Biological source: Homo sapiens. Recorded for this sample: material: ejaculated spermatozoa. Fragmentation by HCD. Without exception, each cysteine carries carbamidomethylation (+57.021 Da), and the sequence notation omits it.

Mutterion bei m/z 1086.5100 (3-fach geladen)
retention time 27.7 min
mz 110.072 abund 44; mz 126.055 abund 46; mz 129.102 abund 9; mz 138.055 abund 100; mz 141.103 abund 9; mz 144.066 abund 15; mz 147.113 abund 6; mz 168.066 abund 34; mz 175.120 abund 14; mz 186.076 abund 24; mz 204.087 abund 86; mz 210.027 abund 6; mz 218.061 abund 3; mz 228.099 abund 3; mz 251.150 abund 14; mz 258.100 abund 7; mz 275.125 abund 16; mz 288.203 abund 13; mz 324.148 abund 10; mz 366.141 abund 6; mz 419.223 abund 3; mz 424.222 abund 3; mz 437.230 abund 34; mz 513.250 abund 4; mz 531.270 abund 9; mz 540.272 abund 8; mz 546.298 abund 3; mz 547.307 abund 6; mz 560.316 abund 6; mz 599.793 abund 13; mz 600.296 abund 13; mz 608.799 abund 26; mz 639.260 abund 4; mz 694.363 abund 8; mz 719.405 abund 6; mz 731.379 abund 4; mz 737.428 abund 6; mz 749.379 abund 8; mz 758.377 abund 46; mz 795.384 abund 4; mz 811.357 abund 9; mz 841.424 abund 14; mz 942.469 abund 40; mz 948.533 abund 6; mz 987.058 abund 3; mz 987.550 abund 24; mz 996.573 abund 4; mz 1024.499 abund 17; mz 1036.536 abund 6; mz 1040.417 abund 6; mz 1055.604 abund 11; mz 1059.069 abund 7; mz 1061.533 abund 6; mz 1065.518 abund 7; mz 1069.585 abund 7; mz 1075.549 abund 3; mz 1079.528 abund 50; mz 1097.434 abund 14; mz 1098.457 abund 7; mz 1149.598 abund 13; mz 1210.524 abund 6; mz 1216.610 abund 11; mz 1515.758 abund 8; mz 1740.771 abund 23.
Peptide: [Acetyl]-MEHGIITNWDDMEKIWHHTFYNELR
Probability: 90%
Precursor neutral mass: 3256.508 Da
Assignments:
mz 110.072 abund 44 Imm-H; mz 126.055 abund 46 ?; mz 129.102 abund 9 ?; mz 138.055 abund 100 ?; mz 141.103 abund 9 ?; mz 144.066 abund 15 ?; mz 147.113 abund 6 ?; mz 168.066 abund 34 ?; mz 175.120 abund 14 y1; mz 186.076 abund 24 ?; mz 204.087 abund 86 ?; mz 210.027 abund 6 ?; mz 218.061 abund 3 ?; mz 228.099 abund 3 ?; mz 251.150 abund 14 ?; mz 258.100 abund 7 ?; mz 275.125 abund 16 ?; mz 288.203 abund 13 y2; mz 324.148 abund 10 ?; mz 366.141 abund 6 ?; mz 419.223 abund 3 ?; mz 424.222 abund 3 ?; mz 437.230 abund 34 int IWH; mz 513.250 abund 4 ?; mz 531.270 abund 9 y8-18(2+); mz 540.272 abund 8 y8(2+); mz 546.298 abund 3 ?; mz 547.307 abund 6 ?; mz 560.316 abund 6 ?; mz 599.793 abund 13 y9-18(2+); mz 600.296 abund 13 y9-18(2+)+i; mz 608.799 abund 26 y9(2+); mz 639.260 abund 4 ?; mz 694.363 abund 8 y5; mz 719.405 abund 6 ?; mz 731.379 abund 4 ?; mz 737.428 abund 6 ?; mz 749.379 abund 8 y11-18(2+); mz 758.377 abund 46 y11(2+); mz 795.384 abund 4 ?; mz 811.357 abund 9 ?; mz 841.424 abund 14 y6; mz 942.469 abund 40 y7; mz 948.533 abund 6 ?; mz 987.058 abund 3 ?; mz 987.550 abund 24 ?; mz 996.573 abund 4 ?; mz 1024.499 abund 17 ?; mz 1036.536 abund 6 ?; mz 1040.417 abund 6 ?; mz 1055.604 abund 11 ?; mz 1059.069 abund 7 ?; mz 1061.533 abund 6 y8-18; mz 1065.518 abund 7 ?; mz 1069.585 abund 7 ?; mz 1075.549 abund 3 ?; mz 1079.528 abund 50 y8; mz 1097.434 abund 14 ?; mz 1098.457 abund 7 ?; mz 1149.598 abund 13 ?; mz 1210.524 abund 6 ?; mz 1216.610 abund 11 y9; mz 1515.758 abund 8 y11; mz 1740.771 abund 23 ?.